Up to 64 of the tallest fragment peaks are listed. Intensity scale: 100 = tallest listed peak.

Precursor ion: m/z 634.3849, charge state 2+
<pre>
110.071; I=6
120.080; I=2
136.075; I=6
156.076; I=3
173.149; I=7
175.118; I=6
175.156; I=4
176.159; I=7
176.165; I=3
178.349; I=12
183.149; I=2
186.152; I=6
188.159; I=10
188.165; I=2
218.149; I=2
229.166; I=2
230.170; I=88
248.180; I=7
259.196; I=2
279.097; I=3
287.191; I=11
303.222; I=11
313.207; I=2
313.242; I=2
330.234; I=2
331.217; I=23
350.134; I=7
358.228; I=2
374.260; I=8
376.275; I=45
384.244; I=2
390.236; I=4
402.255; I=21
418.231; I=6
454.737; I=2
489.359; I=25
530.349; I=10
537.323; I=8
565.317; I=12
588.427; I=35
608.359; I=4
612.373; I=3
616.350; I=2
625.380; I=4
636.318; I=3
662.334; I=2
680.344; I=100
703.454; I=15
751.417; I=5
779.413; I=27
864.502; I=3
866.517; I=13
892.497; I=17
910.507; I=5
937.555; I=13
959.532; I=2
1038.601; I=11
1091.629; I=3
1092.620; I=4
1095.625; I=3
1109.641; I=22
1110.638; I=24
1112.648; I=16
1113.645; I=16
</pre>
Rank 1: [+229.1629]-TAYDVLK[+229.1629]
Match probability: 0.99
Mods: a TMT 6/10/11-plex tag on the N-terminus and a TMT 6/10/11-plex tag on K7
Molecular formula: C53[13C]8H100N10[15N]2O16
Calculated monoisotopic mass: 1266.7589 Da
Precursor mass error: -2.9 ppm
Explained intensity: 67%
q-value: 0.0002
Marked peaks: {"y1": 376.275, "y2": 489.359, "y3": 588.427, "y4": 703.454, "y5": 866.517, "y6": 937.555, "b1": 331.217, "b2": 402.255, "b3": 565.317, "b4": 680.344, "b5": 779.413, "b6": 892.497, "b2-H2O": 384.244, "b4-H2O": 662.334, "a1": 303.222, "a2": 374.260, "a3": 537.323, "a5": 751.417, "a6": 864.502, "precursor-H2O^2": 625.380, "int. YD": 279.097, "int. AYD": 350.134, "imm. Y": 136.075, "intact tag": 230.170}

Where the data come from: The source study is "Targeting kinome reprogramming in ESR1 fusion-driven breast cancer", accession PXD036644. Species in the dataset: Homo sapiens and Mus musculus. Proteins were cut into peptides with trypsin. Fragmentation was carried out by HCD, with LTQ Orbitrap as the instrument.